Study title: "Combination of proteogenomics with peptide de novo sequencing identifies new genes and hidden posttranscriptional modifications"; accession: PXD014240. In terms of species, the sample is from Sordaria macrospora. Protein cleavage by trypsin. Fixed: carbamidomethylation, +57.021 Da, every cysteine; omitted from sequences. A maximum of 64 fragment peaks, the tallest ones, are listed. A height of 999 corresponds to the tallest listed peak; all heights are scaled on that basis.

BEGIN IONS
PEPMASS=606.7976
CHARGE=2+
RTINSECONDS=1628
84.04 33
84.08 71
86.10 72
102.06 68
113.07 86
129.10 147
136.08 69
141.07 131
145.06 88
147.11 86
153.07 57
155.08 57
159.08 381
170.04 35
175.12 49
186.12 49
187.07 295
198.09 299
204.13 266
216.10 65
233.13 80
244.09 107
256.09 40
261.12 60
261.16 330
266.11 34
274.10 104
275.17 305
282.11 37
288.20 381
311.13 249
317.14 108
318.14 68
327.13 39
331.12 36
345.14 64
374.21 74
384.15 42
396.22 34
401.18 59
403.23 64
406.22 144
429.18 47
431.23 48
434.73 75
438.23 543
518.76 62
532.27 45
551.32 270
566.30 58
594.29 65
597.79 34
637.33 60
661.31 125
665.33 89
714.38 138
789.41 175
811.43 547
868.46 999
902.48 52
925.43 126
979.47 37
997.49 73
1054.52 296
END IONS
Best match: ASGEGPYLYAGK [near certain, 99%]
Chemical formula: C55H81N13O18; Explained intensity: 75%; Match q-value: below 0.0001; Protein: Glutathione S-transferase (SMACR_12864, A0A8S8ZIX0); Protein's organism: Sordaria macrospora; Measured neutral mass: 1211.581 Da
Assigned peaks: 147.11: y1 +K | 204.13: y2 +G | 275.17: y3 +A | 438.23: y4 +Y | 551.32: y5 +L | 714.38: y6 +Y | 811.43: y7 +P | 406.22: y7^2 | 868.46: y8 +G | 434.73: y8^2 | 997.49: y9 +E | 1054.52: y10 +G | 159.08: b2 +AS | 216.10: b3 +G | 345.14: b4 +E | 129.10: y1-H2O | 186.12: y2-H2O | 518.76: y10-H2O^2 | 141.07: b2-H2O | 198.09: b3-H2O | 327.13: b4-H2O | 384.15: b5-H2O | 317.14: a4 | 597.79: parent-H2O^2 | 145.06: internal-SG | 155.08: internal-GP | 187.07: internal-GE | 233.13: internal-PY-CO | 244.09: internal-GEG | 256.09: internal-SGE-H2O | 261.12: internal-PY | 274.10: internal-SGE | 318.14: internal-GPY | 331.12: internal-SGEG | 374.21: internal-PYL | 431.23: internal-GPYL | 665.33: internal-PYLYAG | 84.04: immonium E-H2O | 84.08: immonium K-NH3 | 86.10: immonium L/I | 102.06: immonium E | 136.08: immonium Y